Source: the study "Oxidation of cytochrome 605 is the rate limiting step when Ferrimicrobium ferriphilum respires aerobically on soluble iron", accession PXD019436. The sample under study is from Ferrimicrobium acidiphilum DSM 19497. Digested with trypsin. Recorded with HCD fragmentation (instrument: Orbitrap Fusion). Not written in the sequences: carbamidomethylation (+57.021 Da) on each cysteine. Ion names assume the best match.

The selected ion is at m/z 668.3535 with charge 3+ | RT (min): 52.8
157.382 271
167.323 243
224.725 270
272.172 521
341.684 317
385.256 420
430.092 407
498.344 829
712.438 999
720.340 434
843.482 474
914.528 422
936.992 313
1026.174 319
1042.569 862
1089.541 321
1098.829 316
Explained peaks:
  272.172 y(2)
  385.256 y(3)
  498.344 y(4)
  712.438 y(6)
  720.340 b(7)
  843.482 y(7)
  1042.569 y(10)
  1089.541 b(11)
Possible identities: {"EGALAFMQLGAAMDVLIPR": "90%"}
PTMs: none
Molecular formula: C89H147N23O25S2
Precursor error: +0.3 ppm
Backbone bonds with an ion: 8 of 18
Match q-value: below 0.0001
Protein match: Gamma-glutamyl phosphate reductase (proA, A0A0D8FY30)
Taxon: Ferrimicrobium acidiphilum
Observed mass: 2002.039 Da
Order taken from the database: E1-M7, Q8-L9, G10-A11, D14-V15, P18-R19